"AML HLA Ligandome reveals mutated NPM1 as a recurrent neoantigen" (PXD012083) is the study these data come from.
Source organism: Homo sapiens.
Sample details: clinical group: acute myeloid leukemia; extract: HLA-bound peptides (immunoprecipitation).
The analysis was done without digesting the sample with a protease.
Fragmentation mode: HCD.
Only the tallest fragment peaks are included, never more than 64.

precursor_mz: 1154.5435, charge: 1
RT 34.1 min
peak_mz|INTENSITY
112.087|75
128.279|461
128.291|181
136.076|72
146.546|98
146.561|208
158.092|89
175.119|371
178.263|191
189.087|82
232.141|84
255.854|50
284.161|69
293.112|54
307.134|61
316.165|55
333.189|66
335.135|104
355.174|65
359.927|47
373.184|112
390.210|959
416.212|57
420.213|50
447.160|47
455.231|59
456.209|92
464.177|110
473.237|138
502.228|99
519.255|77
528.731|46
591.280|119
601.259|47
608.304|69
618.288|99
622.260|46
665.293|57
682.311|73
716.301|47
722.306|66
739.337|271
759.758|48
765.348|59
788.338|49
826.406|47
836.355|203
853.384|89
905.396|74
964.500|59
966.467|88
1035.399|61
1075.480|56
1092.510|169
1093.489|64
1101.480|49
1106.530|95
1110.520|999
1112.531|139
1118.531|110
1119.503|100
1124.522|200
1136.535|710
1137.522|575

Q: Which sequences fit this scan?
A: STINGYEGTGR (99%)

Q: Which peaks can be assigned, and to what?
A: y(1) (175.119); y(2) (232.141); y(3) (333.189); y(4) (390.210); y(5) (519.255); y(6) (682.311); y(7) (739.337); y(8) (853.384); y(9) (966.467); b(2) (189.087); b(4) (416.212); b(5) (473.237); b(7) (765.348); y(5)-NH3 (502.228); y(6)-NH3 (665.293); y(7)-NH3 (722.306); y(8)-NH3 (836.355); b(5)-H2O (455.231); b(5)-NH3 (456.209); b(6)-H2O (618.288); b(9)-H2O (905.396); precursor-H2O (1136.535); precursor-NH3 (1137.522); internal YE (293.112); internal NGY (335.135); internal NGYE (464.177); imm R-NH3 (112.087); imm Y (136.076)

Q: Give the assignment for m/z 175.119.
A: Identity of m/z 175.119: y(1) - the last residue (R), charge 1+.

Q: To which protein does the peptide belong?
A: RNA cytidine acetyltransferase (NAT10, Q9H0A0), residues 411 to 421.

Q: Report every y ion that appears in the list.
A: y1, y2, y3, y4, y5, y6, y7, y8 and y9.